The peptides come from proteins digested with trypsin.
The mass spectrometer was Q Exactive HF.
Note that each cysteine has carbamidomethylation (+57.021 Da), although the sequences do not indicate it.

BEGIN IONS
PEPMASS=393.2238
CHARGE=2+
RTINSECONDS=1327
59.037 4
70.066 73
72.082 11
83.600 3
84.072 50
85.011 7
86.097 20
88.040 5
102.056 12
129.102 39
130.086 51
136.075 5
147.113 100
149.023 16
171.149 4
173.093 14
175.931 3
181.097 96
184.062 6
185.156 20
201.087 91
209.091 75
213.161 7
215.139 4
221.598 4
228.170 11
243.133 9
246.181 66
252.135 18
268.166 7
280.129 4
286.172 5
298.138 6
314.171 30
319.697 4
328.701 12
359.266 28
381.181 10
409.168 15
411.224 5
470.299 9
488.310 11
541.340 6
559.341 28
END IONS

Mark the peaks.
147.113 [y(1)], 246.181 [y(2)], 359.266 [y(3)], 488.310 [y(4)], 559.341 [y(5)], 328.701 [y(6)++], 298.138 [b(3)], 129.102 [y(1)-H2O], 130.086 [y(1)-NH3], 228.170 [y(2)-H2O], 470.299 [y(4)-H2O], 541.340 [y(5)-H2O], 319.697 [y(6)-H2O++], 209.091 [b(2)-H2O], 280.129 [b(3)-H2O], 409.168 [b(4)-H2O], 102.056 [a(1)], 173.093 [int AE-CO], 201.087 [int AE], 213.161 [int IV], 215.139 [int EI-CO], 243.133 [int EI], 314.171 [int AEI], 411.224 [int PAEI], 70.066 [imm P], 72.082 [imm V], 86.097 [imm L/I]

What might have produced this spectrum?
EPAEIVK
How sure: very strong, 99%
Other contenders: nothing close

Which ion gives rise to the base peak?
What appears at m/z 147.113 is y(1), namely the last residue (K), charge 1+.

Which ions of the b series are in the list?
b3.